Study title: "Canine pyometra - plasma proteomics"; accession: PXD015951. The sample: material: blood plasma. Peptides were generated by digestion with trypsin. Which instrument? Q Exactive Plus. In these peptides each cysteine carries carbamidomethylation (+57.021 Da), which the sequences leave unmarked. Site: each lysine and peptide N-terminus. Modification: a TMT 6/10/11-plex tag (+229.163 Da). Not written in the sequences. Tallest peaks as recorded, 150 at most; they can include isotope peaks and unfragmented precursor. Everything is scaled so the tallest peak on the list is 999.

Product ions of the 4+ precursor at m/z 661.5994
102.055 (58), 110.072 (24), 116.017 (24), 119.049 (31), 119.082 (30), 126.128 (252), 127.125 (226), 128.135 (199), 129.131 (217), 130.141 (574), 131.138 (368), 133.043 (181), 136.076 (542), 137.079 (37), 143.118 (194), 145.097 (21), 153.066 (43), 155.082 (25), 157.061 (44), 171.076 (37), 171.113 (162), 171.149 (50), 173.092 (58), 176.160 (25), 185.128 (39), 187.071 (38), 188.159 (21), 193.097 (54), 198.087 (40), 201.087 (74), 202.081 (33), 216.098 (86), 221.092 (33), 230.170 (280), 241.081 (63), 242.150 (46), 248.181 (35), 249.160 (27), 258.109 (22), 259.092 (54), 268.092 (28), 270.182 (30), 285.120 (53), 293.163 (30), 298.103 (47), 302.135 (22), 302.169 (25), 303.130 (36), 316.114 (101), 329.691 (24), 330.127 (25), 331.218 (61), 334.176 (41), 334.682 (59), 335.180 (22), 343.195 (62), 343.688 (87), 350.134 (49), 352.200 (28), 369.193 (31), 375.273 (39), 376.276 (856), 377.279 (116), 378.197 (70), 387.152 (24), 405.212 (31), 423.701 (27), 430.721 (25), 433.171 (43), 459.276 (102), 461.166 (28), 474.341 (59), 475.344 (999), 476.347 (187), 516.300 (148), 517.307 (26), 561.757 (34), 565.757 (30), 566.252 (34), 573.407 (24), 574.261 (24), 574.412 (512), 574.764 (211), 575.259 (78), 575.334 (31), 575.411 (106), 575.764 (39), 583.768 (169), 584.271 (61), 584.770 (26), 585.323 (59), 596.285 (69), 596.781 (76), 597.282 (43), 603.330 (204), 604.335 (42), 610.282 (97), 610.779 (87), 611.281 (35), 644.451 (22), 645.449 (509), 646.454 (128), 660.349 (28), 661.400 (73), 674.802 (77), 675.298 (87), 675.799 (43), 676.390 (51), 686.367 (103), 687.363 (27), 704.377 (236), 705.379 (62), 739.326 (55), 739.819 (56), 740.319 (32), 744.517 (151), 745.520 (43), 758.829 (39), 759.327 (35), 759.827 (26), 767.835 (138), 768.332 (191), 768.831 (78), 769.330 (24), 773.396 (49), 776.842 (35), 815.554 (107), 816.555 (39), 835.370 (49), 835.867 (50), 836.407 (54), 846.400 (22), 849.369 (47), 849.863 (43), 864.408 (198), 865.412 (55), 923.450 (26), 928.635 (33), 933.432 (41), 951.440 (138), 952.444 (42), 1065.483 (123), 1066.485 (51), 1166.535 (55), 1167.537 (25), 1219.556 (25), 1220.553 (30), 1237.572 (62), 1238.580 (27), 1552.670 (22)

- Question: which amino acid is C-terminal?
  Lysine (K)

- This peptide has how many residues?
  Residues: 21.

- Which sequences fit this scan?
    TQGSTCSNTAEEGYLAVAVVK (prob. 99%)

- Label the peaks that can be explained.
  102.055  imm E
126.128  reporter ion
127.125  reporter ion
128.135  reporter ion
129.131  reporter ion
130.141  reporter ion
131.138  reporter ion
133.043  imm C(cam)
136.076  imm Y
137.079  imm Y 13C
143.118  int. AV-CO
145.097  int. TA-CO
155.082  int. TA-H2O
171.113  int. AV
173.092  int. TA
185.128  int. LA
187.071  int. EG
193.097  int. GY-CO
198.087  int. NT-H2O
201.087  int. AE
202.081  int. SN
216.098  int. NT
221.092  int. GY
230.170  cleaved tag
241.081  int. EE-H2O
242.150  int. AVA
259.092  int. EE
270.182  int. VAV
285.120  int. SNT-H2O
298.103  int. EEG-H2O
302.135  int. TAE
303.130  int. SNT
316.114  int. EEG
330.127  int. AEE
331.218  b1
334.176  int. GYL
350.134  int. EGY
376.276  y1
377.279  y1 13C
387.152  int. AEEG
405.212  int. GYLA
459.276  b2
475.344  y2
476.347  y2 13C
516.300  b3
517.307  b3 13C
574.412  y3
575.334  a4
585.323  b4-H2O
603.330  b4
604.335  b4 13C
645.449  y4
646.454  y4 13C
686.367  b5-H2O
704.377  b5
705.379  b5 13C
744.517  y5
745.520  y5 13C
815.554  y6
816.555  y6 13C
846.400  b6-H2O
864.408  b6
865.412  b6 13C
923.450  a7
928.635  y7
933.432  b7-H2O
951.440  b7
952.444  b7 13C
1065.483  b8
1066.485  b8 13C
1166.535  b9
1167.537  b9 13C
1219.556  b10-H2O
1220.553  b10-H2O 13C
1237.572  b10
1238.580  b10 13C
1552.670  b13

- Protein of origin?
  Serotransferrin (INHCA, A0A8C0TKF4), residues 487 to 507 (other genes whose proteins hold it: 1).

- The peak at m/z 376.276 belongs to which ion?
  The signal at m/z 376.276 corresponds to y1, namely the last residue (K), charge 1+.

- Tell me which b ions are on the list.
  b1, b2, b3, b4, b5, b6, b7, b8, b9, b10 and b13.

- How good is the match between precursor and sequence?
  The error is +2.2 ppm relative to the theoretical m/z of 661.5980.